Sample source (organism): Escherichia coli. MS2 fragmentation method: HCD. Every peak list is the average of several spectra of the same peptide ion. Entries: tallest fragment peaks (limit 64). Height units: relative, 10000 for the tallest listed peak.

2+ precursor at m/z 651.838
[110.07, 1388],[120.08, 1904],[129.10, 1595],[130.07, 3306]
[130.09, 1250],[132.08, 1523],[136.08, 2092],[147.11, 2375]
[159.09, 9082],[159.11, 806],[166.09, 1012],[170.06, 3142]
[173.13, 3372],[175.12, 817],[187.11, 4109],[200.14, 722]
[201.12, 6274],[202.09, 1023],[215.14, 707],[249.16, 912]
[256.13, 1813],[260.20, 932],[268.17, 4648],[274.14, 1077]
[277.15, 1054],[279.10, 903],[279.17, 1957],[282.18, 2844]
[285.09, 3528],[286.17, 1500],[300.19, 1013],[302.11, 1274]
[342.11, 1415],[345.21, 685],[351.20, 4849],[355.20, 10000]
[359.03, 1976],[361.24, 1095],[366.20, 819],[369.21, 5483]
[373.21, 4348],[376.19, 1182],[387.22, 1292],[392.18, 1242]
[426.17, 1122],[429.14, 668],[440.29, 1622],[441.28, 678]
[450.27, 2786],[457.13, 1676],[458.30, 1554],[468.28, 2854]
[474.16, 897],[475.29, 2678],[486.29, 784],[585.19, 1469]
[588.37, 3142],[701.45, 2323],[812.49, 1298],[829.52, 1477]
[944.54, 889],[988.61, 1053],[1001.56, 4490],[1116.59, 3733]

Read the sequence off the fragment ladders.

The precursor m/z of 651.838 at charge 2+ translates to a neutral mass of 1301.661 Da.

y series | from C-terminus | start H2O + H+ (19.018):
y1 147.11: +128.09 = K
y2 260.20: +113.09 = L/I
y3 361.24: +101.04 = T
y4 475.29: +114.05 = N
y5 588.37: +113.08 = L/I
y6 701.45: +113.08 = L/I
y7 829.52: +128.07 = Q
y8 944.54: +115.02 = D
y9 1001.56: +57.02 = G
y10 1116.59: +115.03 = D
Taking the last y ion from MH+ leaves 186.08 = W

b series | from N-terminus | start H+ (1.007):
b2 302.11: +301.10 = possibly D + W (order not shown)
b4 474.16: +172.05 = possibly D + G (order not shown)

The matched sequence, WDGDQLLNTLK, has a theoretical mass of 1301.662 Da. Telling L from I takes more than these masses.

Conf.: firm
Interpreted peaks: 147.11 is y1 +K, 260.20 is y2 +L, 361.24 is y3 +T, 475.29 is y4 +N, 588.37 is y5 +L, 701.45 is y6 +L, 829.52 is y7 +Q, 944.54 is y8 +D, 1001.56 is y9 +G, 1116.59 is y10 +D, 302.11 is b2 +WD, 474.16 is b4 +GD, 129.10 is y1-H2O, 130.09 is y1-NH3, 286.17 is y5-NH3²⁺, 812.49 is y7-NH3, 585.19 is b5-NH3, 159.09 is immonium W